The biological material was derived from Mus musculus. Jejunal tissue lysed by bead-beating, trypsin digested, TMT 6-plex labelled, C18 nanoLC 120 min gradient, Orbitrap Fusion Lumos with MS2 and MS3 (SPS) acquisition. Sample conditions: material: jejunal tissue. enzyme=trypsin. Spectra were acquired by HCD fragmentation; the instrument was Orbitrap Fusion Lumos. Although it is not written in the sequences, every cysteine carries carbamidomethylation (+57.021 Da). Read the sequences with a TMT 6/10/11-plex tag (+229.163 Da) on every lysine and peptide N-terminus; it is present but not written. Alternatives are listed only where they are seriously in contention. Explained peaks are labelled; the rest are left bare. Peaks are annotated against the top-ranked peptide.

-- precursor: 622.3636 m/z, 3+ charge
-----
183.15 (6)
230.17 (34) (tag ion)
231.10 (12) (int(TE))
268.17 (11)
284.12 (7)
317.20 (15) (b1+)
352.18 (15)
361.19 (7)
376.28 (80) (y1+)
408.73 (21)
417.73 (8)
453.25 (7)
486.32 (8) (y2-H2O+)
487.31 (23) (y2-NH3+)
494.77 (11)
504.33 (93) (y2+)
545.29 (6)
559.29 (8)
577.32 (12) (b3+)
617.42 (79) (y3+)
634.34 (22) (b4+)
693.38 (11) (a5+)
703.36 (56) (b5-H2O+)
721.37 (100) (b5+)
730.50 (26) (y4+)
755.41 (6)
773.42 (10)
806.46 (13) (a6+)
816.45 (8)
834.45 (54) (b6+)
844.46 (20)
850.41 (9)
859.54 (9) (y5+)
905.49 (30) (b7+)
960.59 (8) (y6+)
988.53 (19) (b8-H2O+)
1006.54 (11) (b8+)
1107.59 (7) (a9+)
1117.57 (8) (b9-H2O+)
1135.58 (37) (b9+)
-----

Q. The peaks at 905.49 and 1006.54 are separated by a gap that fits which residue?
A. Here the gap is 101.05, a match for threonine (T) with its residue mass of 101.05.

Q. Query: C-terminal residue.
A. K, that is, lysine.

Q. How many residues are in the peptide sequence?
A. Residues: 13.

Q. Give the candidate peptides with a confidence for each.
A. SPYGSLATEILQK
Probability correct: 0.99
Competing matches: none found

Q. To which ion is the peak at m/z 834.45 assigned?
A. What appears at m/z 834.45 is b6+, namely the first 6 residues (SPYGSL), charge 1+.

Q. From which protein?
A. UDP-glucuronosyltransferase 1A1 (Ugt1a1, Q63886), residues 230 to 242 (other genes whose proteins hold it: 1).

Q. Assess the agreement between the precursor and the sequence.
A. m/z calculated: 622.3643. Resulting error: -1.2 ppm.

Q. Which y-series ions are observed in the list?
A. y1, y2, y3, y4, y5 and y6.